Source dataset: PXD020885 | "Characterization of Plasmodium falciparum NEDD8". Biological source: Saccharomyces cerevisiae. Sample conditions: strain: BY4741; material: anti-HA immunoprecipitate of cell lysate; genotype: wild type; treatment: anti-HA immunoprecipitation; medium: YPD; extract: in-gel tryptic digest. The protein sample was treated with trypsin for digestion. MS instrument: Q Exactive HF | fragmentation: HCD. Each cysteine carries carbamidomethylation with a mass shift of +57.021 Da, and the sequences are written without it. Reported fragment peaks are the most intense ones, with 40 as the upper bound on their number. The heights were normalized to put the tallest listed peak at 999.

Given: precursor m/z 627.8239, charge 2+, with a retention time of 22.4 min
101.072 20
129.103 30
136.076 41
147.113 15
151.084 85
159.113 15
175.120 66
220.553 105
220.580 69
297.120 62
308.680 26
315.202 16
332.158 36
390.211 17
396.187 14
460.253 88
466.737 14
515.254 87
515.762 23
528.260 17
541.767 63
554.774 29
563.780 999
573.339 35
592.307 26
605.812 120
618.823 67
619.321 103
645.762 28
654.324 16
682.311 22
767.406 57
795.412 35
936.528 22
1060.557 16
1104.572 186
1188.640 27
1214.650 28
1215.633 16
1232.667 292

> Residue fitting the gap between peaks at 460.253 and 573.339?
The step is 113.086; leucine or isoleucine (L/I) has residue mass 113.084 and matches it.

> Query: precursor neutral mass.
Multiplying (m/z − 1.00728) by 2 gives a neutral mass of 1253.633 Da.

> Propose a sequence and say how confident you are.
KPSFLTEM(+15.99)SAK
Est. probability: 90%

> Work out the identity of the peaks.
129.10	y1-18
147.11	y1
460.25	b4
466.74	b8-18(2+)
515.25	y9(2+)
554.77	b10(2+)
563.78	y10(2+)
573.34	b5
618.82	p-18(2+)
619.32	p-17(2+)
682.31	y6

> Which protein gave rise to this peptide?
Putative aryl-alcohol dehydrogenase AAD10 (AAD10, P47182), residues 273 to 283.

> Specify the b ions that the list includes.
b4, b5 and b10.

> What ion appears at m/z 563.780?
Peak at m/z 563.780, assigned y10(2+): the last 10 residues (PSFLTEMSAK), charge 2+.